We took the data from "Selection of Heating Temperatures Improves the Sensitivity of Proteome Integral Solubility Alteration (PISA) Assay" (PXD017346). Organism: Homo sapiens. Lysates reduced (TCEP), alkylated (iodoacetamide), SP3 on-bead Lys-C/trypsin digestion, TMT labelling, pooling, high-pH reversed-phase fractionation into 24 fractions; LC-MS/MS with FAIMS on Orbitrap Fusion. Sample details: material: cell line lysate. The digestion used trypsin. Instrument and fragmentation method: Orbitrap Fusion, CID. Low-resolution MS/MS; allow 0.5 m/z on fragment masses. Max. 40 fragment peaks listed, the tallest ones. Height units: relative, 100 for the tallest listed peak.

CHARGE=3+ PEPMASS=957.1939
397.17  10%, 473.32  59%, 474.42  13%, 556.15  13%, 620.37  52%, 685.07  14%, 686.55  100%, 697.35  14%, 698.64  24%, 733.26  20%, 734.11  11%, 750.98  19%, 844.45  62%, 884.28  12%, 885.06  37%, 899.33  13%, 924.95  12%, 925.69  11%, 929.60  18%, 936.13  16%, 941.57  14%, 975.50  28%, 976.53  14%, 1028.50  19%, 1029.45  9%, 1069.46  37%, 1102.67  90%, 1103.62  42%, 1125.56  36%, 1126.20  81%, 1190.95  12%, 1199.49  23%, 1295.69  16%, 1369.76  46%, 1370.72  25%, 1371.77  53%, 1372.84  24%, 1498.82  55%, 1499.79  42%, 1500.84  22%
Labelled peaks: 473.32: y(2), 474.42: y(2) iso1, 620.37: y(3), 686.55: y(9)^2+, 750.98: y(10)^2+, 844.45: y(5)-NH3, 884.28: y(13)^2+, 975.50: y(6), 976.53: y(6) iso1, 1069.46: b(16)^2+, 1102.67: b(7), 1103.62: b(7) iso1, 1125.56: b(17)^2+, 1369.76: b(10), 1370.72: b(10) iso1, 1371.77: y(9), 1372.84: y(9) iso1, 1498.82: b(11), 1499.79: b(11) iso1
Match: [TMT6plex]-NQLIEQFPGIEPWLNQIM[Oxidation]PK[TMT6plex]
Reliability: 90%
Next best: nothing close
Modifications: a TMT 6/10/11-plex tag on the N-terminus, oxidation on M18 and a TMT 6/10/11-plex tag on K20
Elemental formula: C127[13C]8H211N29[15N]2O35S
Bonds covered: 7 of 19
Protein match: Malignant T-cell-amplified sequence 1 (MCTS1, Q9ULC4)
Protein positions: 27-46
Organism: Homo sapiens
Stretches of unproven order: N1-F7, P8-I10, P12-L14, N15-Q16, P19-K20